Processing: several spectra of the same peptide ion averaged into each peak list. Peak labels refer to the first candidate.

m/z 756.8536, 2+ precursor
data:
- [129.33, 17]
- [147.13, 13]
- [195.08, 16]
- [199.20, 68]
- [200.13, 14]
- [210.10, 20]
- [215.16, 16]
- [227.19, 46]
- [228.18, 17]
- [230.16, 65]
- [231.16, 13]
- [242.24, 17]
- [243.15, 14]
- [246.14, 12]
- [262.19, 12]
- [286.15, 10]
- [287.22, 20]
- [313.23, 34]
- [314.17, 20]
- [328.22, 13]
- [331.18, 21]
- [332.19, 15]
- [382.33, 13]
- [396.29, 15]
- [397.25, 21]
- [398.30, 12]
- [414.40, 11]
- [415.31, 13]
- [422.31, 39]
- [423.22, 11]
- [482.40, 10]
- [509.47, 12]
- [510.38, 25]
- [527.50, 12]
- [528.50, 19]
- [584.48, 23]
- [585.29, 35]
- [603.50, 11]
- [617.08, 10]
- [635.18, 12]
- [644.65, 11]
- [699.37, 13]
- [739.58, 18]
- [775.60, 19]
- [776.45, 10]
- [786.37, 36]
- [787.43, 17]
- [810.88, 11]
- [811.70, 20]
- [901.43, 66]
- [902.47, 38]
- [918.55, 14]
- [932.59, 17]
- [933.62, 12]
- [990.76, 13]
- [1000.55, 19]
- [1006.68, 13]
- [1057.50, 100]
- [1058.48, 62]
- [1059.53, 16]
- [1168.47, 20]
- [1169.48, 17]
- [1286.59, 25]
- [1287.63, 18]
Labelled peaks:
  147.13 y1 +K
  262.19 y2 +D
  422.31 y3 +C[Carbamidomethyl]
  585.29 y4 +Y
  699.37 y5 +N
  786.37 y6 +S
  901.43 y7 +D
  1000.55 y8 +V
  1057.50 y9 +G
  1286.59 y11 +TQ
  227.19 b2 +LL
  328.22 b3 +T
  1168.47 y10-NH3
  199.20 a2
  584.48 a6 or y10-H2O²⁺
  423.22 y3+i
  787.43 y6+i
  902.47 y7+i
  1058.48 y9+i
  1169.48 y10-NH3+i
  1287.63 y11+i
Rank 1: LLTQGVDSNYC[Carbamidomethyl]DK, probability 99%
Modified residues: carbamidomethylation on C11; Chemical formula: C63H101N17O24S; Explained intensity: 49%; Residues whose order the peaks leave open: none

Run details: Material from Zea mays was analysed. Ions fragmented via HCD. Fragments were measured at unit resolution, so match them within 0.5 m/z.